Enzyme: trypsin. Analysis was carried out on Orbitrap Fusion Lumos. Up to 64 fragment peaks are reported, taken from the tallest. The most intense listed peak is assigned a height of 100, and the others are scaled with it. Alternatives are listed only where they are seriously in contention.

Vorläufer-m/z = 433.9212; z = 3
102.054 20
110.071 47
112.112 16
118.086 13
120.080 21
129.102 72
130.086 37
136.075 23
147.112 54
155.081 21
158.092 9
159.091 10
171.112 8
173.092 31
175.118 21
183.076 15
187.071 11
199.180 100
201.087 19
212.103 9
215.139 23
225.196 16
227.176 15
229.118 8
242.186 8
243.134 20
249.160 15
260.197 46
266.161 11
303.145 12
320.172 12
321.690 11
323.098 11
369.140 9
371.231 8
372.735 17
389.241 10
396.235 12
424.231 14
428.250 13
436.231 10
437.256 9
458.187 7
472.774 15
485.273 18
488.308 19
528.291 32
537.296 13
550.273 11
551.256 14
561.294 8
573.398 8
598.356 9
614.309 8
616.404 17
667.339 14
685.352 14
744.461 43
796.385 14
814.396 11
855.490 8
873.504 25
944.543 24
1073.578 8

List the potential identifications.
LIEAEGAKVELK 99%

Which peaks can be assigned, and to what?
{"imm(E)": 102.054, "y1-H2O": 129.102, "y1-NH3": 130.086, "y1": 147.112, "internal-EA-CO": 173.092, "internal-EA-H2O": 183.076, "internal-EG": 187.071, "a2": 199.180, "internal-EA": 201.087, "internal-IE-CO": 215.139, "b2": 227.176, "internal-VE": 229.118, "y2-H2O": 242.186, "internal-IE": 243.134, "y2": 260.197, "y3-H2O": 371.231, "y7²⁺": 372.735, "y3": 389.241, "precursor-NH3³⁺": 428.250, "y8²⁺": 437.256, "y9²⁺": 472.774, "y4": 488.308, "y10-H2O²⁺": 528.291, "y10²⁺": 537.296, "y5": 616.404, "y7": 744.461, "y8-H2O": 855.490, "y8": 873.504, "y9": 944.543, "y10": 1073.578}